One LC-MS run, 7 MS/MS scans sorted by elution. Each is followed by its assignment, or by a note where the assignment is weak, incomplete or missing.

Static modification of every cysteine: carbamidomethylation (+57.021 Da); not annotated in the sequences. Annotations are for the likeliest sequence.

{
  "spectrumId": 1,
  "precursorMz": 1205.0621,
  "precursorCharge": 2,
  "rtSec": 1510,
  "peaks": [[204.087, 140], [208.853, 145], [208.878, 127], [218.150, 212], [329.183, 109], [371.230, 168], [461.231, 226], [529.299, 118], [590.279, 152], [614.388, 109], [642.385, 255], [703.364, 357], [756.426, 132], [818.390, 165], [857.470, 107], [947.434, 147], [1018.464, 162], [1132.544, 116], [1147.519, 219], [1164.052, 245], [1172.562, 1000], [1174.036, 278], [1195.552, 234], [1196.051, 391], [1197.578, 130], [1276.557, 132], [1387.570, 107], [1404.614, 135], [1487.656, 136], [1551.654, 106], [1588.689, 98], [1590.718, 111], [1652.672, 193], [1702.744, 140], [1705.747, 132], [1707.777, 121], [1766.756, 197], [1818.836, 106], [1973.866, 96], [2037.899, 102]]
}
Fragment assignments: 218.150 [y2 +AK] | 461.231 [y4 +NE] | 590.279 [y5 +E] | 703.364 [y6 +L] | 818.390 [y7 +D] | 947.434 [y8 +E] | 1018.464 [y9 +A] | 1147.519 [y10 +E] | 1276.557 [y11 +E] | 1404.614 [y12 +Q] | 1551.654 [y13 +M[Oxidation]] | 1652.672 [y14 +T] | 1766.756 [y15 +N] | 2037.899 [y18 +GTI] | 371.230 [b3 +KLE] | 529.299 [b5 +GT] | 642.385 [b6 +I] | 756.426 [b7 +N] | 857.470 [b8 +T] | 1590.718 [b14] | 1705.747 [b15 +D] | 1818.836 [b16 +L] | 329.183 [y3-H2O] | 1387.570 [y12-NH3] | 1487.656 [y13-CH4SO] | 1702.744 [y15-CH4SO] | 614.388 [a6] | 1172.562 [prec-CH4SO++] | 1195.552 [prec-H2O++] | 1196.051 [prec-NH3++]
Candidate sequences:
  KLEGTINTM[Oxidation]QEEAEDLENEAK at M+1	0.99
Chemical formula: C98H162N26O42S
Calculated mass: 2407.1061 Da
Measured neutral mass: 2408.110 Da (M+1 peak)

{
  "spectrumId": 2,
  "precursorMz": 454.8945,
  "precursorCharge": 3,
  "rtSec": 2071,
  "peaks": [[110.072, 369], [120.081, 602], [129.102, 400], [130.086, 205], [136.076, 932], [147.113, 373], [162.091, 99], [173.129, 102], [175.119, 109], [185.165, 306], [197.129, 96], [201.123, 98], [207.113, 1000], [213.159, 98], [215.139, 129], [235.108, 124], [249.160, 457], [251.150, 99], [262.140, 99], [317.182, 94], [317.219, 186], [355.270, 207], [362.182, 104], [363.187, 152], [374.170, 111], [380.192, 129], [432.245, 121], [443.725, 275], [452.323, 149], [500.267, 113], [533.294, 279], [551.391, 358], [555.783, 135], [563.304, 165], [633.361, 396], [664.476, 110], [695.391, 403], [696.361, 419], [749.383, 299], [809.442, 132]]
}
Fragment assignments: 147.113 [y1 +K] | 262.140 [y2 +D] | 363.187 [y3 +T] | 563.304 [y5 +SI] | 749.383 [y6 +W] | 443.725 [y7++ +H] | 500.267 [y8++ +L] | 235.108 [b2 +SF] | 129.102 [y1-H2O] | 130.086 [y1-NH3] | 555.783 [y9-H2O++] | 207.113 [a2] | 362.182 [internal ELH-H2O] | 380.192 [internal ELH] | 110.072 [immonium H] | 120.081 [immonium F]
Candidate sequences:
  SFELHWSITDK	0.99
Chemical formula: C63H91N15O19
Calculated mass: 1361.6616 Da
Mass error: +0.1 ppm
Measured neutral mass: 1361.662 Da
Peptide ends: one end was not made by the enzyme

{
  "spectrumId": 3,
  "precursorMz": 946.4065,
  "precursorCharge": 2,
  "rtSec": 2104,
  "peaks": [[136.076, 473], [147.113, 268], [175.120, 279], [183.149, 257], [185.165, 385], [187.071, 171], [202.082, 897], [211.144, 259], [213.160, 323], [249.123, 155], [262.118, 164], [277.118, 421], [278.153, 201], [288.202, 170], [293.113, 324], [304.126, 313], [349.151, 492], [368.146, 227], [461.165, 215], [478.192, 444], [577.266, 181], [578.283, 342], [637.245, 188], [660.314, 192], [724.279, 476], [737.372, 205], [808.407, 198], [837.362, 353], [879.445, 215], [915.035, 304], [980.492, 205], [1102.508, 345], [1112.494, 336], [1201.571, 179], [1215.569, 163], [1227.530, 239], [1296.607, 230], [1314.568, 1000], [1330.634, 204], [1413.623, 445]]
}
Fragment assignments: 147.113 [y1 +K] | 278.153 [y2 +M] | 637.245 [y5 +DED] | 724.279 [y6 +S] | 837.362 [y7 +L] | 1112.494 [y9 +FQ] | 1227.530 [y10 +D] | 1314.568 [y11 +S] | 1413.623 [y12 +V] | 202.082 [b2 +SN] | 349.151 [b3 +F] | 478.192 [b4 +E] | 577.266 [b5 +V] | 461.165 [b4-NH3] | 249.123 [internal FE-CO] | 262.118 [internal NF] | 277.118 [internal FE]
Candidate sequences:
  SNFEVSDFQLSDEDMK at M+1	0.99
Chemical formula: C80H119N19O32S
Calculated mass: 1889.7989 Da
Measured neutral mass: 1890.798 Da (M+1 peak)

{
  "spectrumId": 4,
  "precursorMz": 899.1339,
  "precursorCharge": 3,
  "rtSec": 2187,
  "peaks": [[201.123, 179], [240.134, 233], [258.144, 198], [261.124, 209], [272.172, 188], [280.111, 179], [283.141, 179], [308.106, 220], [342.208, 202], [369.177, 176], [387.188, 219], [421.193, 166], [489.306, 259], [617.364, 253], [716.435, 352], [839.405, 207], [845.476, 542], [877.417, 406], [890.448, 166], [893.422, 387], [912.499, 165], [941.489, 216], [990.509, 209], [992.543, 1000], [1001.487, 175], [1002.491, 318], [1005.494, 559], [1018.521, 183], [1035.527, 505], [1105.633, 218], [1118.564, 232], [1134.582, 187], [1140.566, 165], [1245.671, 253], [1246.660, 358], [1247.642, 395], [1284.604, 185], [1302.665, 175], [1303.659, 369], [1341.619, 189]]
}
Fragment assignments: 489.306 [y4] | 617.364 [y5 +Q] | 716.435 [y6 +V] | 845.476 [y7 +E] | 992.543 [y8 +F] | 1105.633 [y9 +L] | 258.144 [b2 +EK] | 387.188 [b3 +E] | 1303.659 [b11] | 240.134 [b2-H2O] | 369.177 [b3-H2O]
Candidate sequences:
  EKEPLLQSTNYGNNLFEVQTLQK at M+2	0.85
Chemical formula: C119H189N31O40
Calculated mass: 2692.3708 Da
Measured neutral mass: 2694.380 Da (M+2 peak)

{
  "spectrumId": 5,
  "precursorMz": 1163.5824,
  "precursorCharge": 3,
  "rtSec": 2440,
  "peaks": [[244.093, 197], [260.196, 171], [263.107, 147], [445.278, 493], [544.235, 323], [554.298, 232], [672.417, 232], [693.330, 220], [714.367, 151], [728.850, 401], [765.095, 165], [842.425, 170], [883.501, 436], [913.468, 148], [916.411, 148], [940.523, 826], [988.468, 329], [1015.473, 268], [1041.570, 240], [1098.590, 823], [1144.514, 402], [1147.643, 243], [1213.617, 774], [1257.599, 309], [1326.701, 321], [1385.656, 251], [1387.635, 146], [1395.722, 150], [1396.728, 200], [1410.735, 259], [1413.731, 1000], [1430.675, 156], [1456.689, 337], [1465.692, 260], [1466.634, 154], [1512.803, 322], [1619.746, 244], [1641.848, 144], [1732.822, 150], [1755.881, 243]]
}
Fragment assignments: 260.196 [y2 +IK] | 445.278 [y4 +GQ] | 883.501 [y9] | 940.523 [y10 +G] | 1041.570 [y11 +T] | 1098.590 [y12 +G] | 1213.617 [y13 +D] | 1326.701 [y14 +L] | 1413.731 [y15 +S] | 1512.803 [y16 +V] | 1641.848 [y17 +E] | 1755.881 [y18 +N] | 544.235 [b5] | 1015.473 [b9] | 1144.514 [b10 +E] | 1257.599 [b11 +L] | 1385.656 [b12 +Q] | 693.330 [b12++] | 1456.689 [b13 +A] | 728.850 [b13++] | 1619.746 [b14 +Y] | 988.468 [b17++ +LNE] | 1465.692 [b28++] | 1395.722 [y15-H2O] | 244.093 [internal DQ] | 1396.728 [y15-H2O M+1]
Candidate sequences:
  SDQNVKEDVELQAYLNEVSLDGTGPNGGIGQIK at M+1	0.99
Chemical formula: C148H239N41O56
Calculated mass: 3486.7114 Da
Measured neutral mass: 3487.725 Da (M+1 peak)

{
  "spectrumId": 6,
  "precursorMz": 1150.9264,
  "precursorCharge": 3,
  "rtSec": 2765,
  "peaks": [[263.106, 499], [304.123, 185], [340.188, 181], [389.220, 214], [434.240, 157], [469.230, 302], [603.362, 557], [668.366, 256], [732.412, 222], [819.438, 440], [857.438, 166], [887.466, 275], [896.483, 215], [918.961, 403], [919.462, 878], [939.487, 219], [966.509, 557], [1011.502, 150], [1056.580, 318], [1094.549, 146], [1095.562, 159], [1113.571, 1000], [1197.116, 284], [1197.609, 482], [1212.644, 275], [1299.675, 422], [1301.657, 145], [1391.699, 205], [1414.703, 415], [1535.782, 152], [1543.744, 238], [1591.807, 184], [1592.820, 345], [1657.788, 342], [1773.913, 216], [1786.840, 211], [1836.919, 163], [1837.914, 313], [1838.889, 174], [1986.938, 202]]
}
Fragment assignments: 603.362 [y5] | 732.412 [y6 +E] | 819.438 [y7 +S] | 966.509 [y8 +F] | 1113.571 [y9 +F] | 1212.644 [y10 +V] | 1299.675 [y11 +S] | 1414.703 [y12 +D] | 1543.744 [y13 +E] | 1657.788 [y14 +N] | 1786.840 [y15 +E] | 1986.938 [y17 +SL] | 1197.116 [y21++] | 668.366 [b6] | 1056.580 [b9 +PYK] | 1095.562 [y9-H2O] | 340.188 [internal PEI] | 389.220 [internal PYK] | 469.230 [internal PEIE] | 1197.609 [y21++ M+1]
Candidate sequences:
  KAPEIEPYKPPVISLENEDSVFFSEPFAIR at M+2	0.85
  KAPEIEPYKPPVISLEN[Deamidated]EDSVFFSEPFAIR at M+1	0.05
The 1 Da shift has two readings: isotope or deamidation.
Chemical formula: C161H242N36O48
Calculated mass: 3447.7602 Da
Measured neutral mass: 3449.757 Da (M+2 peak)

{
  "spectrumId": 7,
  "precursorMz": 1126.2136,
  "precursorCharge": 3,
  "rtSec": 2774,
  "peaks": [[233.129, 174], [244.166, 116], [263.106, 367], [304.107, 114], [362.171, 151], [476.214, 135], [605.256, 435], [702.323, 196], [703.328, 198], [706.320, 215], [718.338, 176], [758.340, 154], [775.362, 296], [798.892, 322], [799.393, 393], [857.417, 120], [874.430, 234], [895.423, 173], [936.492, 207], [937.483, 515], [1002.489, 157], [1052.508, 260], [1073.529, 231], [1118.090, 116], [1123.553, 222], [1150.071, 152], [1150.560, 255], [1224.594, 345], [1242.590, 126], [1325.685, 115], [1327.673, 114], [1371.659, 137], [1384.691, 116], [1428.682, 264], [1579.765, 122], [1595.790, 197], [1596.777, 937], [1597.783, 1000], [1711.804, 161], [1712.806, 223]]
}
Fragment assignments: 244.166 [y2 +PK] | 895.423 [y7] | 718.338 [y12-H2O++] | 1596.777 [y29-H2O++]
Candidate sequences:
  YCVRPNSGFVEAGGVVEVAVM[Oxidation]LQPFEYDPK at M+3	0.25
Measured neutral mass: 3375.619 Da (M+3 peak)

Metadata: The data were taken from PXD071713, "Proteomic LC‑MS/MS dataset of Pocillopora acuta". Sample organism: Pocillopora acuta. Sample conditions: material: whole larvae (pool of 10); time: stage 4 settler. The peptides come from proteins digested with trypsin. MS/MS on Q Exactive HF, fragmentation by HCD.